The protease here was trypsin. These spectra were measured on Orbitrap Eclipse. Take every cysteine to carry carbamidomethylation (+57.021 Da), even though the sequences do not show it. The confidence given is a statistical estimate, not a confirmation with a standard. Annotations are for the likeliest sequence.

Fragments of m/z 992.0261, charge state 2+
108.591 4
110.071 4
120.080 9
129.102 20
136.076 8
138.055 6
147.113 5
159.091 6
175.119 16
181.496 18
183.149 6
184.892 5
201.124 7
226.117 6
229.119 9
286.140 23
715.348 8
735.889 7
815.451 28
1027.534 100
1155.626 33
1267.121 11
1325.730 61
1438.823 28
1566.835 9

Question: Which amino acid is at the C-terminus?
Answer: Arginine, symbol R.

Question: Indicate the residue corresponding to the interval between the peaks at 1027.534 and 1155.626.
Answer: They sit 128.092 apart, and that matches lysine (K) (residue mass 128.095).

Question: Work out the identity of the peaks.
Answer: W immonium (159.091); y1 (175.119); a2 (201.124); b2 (229.119); b3 (286.140); b7 (715.348); y7 (815.451); y9 (1027.534); y10 (1155.626); y12 (1325.730); y13 (1438.823)

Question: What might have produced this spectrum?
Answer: DLGMQIGLKPDNAWGIVR, firm

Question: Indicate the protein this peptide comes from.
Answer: Eukaryotic translation initiation factor 3 subunit 7, putative (TGME49_317720, A0A125YUR1), residues 532 to 549.

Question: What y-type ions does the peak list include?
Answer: y1, y7, y9, y10, y12 and y13.

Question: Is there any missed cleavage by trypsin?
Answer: It has none.